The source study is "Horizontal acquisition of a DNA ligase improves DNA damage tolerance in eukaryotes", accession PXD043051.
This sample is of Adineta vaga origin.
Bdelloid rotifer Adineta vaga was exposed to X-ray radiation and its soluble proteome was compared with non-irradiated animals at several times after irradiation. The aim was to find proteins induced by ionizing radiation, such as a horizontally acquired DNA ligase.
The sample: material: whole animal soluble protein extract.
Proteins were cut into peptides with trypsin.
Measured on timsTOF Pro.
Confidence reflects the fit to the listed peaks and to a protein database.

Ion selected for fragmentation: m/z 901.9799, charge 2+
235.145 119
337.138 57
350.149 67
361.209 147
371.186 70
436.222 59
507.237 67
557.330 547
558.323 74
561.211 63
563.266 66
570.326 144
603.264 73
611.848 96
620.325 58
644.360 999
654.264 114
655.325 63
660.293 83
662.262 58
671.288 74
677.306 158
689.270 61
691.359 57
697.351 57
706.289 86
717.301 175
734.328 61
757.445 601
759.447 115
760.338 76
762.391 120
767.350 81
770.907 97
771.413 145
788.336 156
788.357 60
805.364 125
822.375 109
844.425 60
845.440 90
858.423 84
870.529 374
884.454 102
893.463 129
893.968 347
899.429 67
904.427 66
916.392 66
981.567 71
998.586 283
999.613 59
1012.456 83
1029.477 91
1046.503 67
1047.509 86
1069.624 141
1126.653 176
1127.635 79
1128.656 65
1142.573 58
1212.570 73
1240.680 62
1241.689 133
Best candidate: VYWNNGAQIISPVDVK (99%)
Calculated mass: 1801.9363 Da
Precursor mass error: +5.0 ppm
Share of listed intensity explained: 63%
Bonds covered: 10 of 15
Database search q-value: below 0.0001
Precursor neutral mass: 1801.945 Da
Identified fragments:
- a2, 235.145
- internal YW, 350.149
- y3, 361.209
- y5, 557.330
- b4, 563.266
- y12-H2O++, 611.848
- y6, 644.360
- b5, 677.306
- b6-NH3, 717.301
- b6, 734.328
- y7, 757.445
- y14-NH3++, 762.391
- y14++, 770.907
- y14++ isotope, 771.413
- b7-NH3, 788.336
- b7, 805.364
- y8, 870.529
- precursor-NH3++, 893.463
- b8-NH3, 916.392
- y9-NH3, 981.567
- y9, 998.586
- b9-NH3, 1029.477
- b9, 1046.503
- b9 isotope, 1047.509
- y10, 1069.624
- y11, 1126.653
- b10-NH3, 1142.573
- y12, 1240.680